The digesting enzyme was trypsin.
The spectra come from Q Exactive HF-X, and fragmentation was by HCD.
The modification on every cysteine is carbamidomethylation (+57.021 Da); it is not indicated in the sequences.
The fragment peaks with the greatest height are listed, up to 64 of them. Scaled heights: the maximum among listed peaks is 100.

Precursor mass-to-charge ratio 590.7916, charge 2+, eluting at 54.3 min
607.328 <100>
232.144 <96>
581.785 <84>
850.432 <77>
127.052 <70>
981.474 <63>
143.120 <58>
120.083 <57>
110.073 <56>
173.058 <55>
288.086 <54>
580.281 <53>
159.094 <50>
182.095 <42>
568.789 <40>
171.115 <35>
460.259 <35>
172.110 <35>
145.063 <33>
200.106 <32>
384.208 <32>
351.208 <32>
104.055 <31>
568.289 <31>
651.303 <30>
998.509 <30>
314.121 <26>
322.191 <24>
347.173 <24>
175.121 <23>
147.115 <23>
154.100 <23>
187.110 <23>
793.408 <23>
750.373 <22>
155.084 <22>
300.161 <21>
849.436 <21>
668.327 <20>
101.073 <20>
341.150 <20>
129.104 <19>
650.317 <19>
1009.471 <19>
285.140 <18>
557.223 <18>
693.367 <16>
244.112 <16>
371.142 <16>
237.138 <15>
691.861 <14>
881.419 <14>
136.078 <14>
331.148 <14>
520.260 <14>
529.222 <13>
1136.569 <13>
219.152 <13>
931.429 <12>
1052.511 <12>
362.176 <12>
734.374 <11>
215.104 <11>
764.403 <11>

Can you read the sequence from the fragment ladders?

For the precursor at m/z 590.7916 in charge state 2+, the neutral mass is 1179.569 Da.

y series, C-terminal residue first, counted from water plus a proton (19.018):
y1 175.121: +156.103 = R
y2 232.144: +57.023 = G
y3 347.173: +115.029 = D
y4 460.259: +113.086 = L/I
y5 607.328: +147.069 = F
y6 793.408: +186.080 = W
y7 850.432: +57.024 = G
y8 981.474: +131.042 = M
y9 1052.511: +71.037 = A
From the end of the y ladder to the whole peptide (MH+): 128.06 = Q

The b series goes from the N-terminus, and its starting value is a proton (1.007):
b2 200.106: +199.099 = maybe A + Q; order not shown
b3 331.148: +131.042 = M

We match the spectrum to QAMGWFLDGR, calculated mass 1179.550 Da. Note that the steps do not separate L from I.

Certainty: 99%
Fragment annotation: {"101.073": "a1", "104.055": "imm. M", "120.083": "imm. F", "145.063": "internal DG-CO", "159.094": "imm. W", "172.110": "a2", "173.058": "internal DG", "175.121": "y1", "182.095": "b2-H2O", "200.106": "b2", "232.144": "y2", "244.112": "internal GW", "314.121": "b3-NH3", "331.148": "b3", "347.173": "y3", "371.142": "b4-NH3", "460.259": "y4", "557.223": "b5-NH3", "581.785": "precursor-H2O++", "607.328": "y5", "793.408": "y6", "850.432": "y7", "931.429": "b8-H2O", "981.474": "y8", "1052.511": "y9"}